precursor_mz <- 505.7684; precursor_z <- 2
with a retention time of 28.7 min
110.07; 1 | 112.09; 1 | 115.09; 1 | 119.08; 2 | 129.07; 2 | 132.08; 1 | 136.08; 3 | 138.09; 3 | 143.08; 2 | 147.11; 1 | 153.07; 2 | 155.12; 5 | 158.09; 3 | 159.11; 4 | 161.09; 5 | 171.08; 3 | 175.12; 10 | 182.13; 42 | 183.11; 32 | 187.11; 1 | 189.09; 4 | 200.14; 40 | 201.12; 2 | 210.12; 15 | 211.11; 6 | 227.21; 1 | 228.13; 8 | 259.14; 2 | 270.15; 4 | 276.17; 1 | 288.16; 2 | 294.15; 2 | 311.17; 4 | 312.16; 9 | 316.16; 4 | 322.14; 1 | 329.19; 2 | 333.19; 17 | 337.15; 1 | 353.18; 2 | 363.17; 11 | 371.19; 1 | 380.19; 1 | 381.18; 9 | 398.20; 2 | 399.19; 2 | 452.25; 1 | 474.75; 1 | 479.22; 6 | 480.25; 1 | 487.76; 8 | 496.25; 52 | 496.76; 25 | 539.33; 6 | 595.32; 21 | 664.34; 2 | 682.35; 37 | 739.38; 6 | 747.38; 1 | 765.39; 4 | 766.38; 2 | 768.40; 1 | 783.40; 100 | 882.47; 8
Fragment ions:
  175.12 y1+
  276.17 y2+
  333.19 y3+
  496.25 y4+
  595.32 y5+
  682.35 y6+
  783.40 y7+
  882.47 y8+
  228.13 b2+
  158.09 y1-NH3+
  259.14 y2-NH3+
  316.16 y3-NH3+
  479.22 y4-NH3+
  664.34 y6-H2O+
  765.39 y7-H2O+
  210.12 b2-H2O+
  211.11 b2-NH3+
  311.17 b3-H2O+
  312.16 b3-NH3+
  398.20 b4-H2O+
  399.19 b4-NH3+
  200.14 a2+
  496.76 prec-H2O++
  159.11 SV-CO internal
  161.09 TS-CO internal
  171.08 TS-H2O internal
  183.11 VT-H2O internal
  187.11 SV internal
  189.09 TS internal
  201.12 VT internal
  270.15 VTS-H2O internal
  288.16 VTS internal
  322.14 YGT internal
  112.09 Imm-R-NH3
  136.08 Imm-Y
Peptide call: QVTSVYGTR
Probability correct: 99%
Runners-up: none
Modifications: none
Bonds covered: 8 of 8
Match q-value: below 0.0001
Source protein: LOW QUALITY PROTEIN: uncharacterized protein (LOC100332822, A0A8M9PTZ5)
Neutral mass: 1009.522 Da

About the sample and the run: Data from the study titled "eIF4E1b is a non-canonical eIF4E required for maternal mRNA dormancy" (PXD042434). Species sampled: Danio rerio. enzyme=trypsin. Fragmentation by HCD.